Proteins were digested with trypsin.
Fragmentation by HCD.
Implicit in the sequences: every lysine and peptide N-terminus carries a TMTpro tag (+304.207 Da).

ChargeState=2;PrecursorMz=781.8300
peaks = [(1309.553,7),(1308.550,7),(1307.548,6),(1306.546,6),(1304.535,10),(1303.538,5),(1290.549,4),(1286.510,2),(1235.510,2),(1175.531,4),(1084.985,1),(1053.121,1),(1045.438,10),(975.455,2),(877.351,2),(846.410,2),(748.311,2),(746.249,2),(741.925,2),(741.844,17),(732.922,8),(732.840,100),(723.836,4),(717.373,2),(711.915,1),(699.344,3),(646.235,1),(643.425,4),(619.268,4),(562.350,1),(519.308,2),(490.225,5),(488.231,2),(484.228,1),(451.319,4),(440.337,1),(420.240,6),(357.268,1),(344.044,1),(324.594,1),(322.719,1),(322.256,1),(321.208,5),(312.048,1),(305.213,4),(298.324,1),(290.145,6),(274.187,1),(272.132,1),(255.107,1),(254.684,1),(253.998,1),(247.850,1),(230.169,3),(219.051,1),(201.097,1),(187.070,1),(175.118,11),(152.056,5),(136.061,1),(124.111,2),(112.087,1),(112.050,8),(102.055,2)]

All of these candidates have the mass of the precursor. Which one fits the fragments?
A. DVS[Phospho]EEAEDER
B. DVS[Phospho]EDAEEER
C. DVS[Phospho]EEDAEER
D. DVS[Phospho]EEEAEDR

D

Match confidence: almost certain, 99%
Assigned peaks: 102.06 [immonium E], 112.09 [immonium R-NH3], 175.12 [y1], 272.13 [y2-H2O], 290.15 [y2], 305.21 [tag ion], 420.24 [b1], 490.23 [y4], 519.31 [b2], 619.27 [y5], 717.37 [b4-H3PO4], 732.84 [parent-H3PO4++], 748.31 [y6], 846.41 [b5-H3PO4], 877.35 [y7], 975.46 [b6-H3PO4], 1045.44 [y9-H3PO4], 1175.53 [b8-H3PO4]